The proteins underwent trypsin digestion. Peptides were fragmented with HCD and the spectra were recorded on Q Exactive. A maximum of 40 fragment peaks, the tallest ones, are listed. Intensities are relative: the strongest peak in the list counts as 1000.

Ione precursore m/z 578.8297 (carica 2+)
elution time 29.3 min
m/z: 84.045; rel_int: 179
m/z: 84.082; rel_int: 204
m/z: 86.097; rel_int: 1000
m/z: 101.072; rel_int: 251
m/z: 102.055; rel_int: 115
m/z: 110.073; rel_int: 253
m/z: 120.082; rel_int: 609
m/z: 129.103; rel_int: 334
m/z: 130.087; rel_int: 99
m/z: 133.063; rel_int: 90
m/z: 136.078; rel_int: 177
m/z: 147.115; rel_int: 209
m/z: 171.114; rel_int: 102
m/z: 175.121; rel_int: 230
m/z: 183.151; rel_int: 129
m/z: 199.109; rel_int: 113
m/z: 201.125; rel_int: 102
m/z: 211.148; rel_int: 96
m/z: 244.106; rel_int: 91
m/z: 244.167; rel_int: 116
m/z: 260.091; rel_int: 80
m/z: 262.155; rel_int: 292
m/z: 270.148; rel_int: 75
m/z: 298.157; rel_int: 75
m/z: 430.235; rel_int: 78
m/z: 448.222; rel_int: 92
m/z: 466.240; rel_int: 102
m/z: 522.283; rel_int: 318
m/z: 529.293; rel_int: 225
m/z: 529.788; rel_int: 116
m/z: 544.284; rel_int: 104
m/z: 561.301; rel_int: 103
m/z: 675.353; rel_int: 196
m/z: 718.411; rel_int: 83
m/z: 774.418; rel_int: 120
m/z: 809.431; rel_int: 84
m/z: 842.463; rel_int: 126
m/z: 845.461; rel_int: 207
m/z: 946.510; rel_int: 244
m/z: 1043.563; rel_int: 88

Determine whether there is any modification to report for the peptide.
Nope.

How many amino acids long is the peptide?
It has 11 residues.

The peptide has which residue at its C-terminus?
Arginine, written R.

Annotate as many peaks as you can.
86.097 [L/I immonium]; 171.114 [AV internal]; 175.121 [y1]; 183.151 [a2]; 199.109 [PT internal]; 211.148 [b2]; 262.155 [y2]; 270.148 [PTA internal]; 448.222 [y4]; 522.283 [y10++]; 544.284 [y5-NH3]; 675.353 [y6]; 774.418 [y7]; 845.461 [y8]; 946.510 [y9]; 1043.563 [y10]

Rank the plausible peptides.
IPTAVNLADSR
Confidence in the match: near certain, 99%

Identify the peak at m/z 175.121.
The peak at m/z 175.121 is the ion y1, which here means the last residue (R), charge 1+.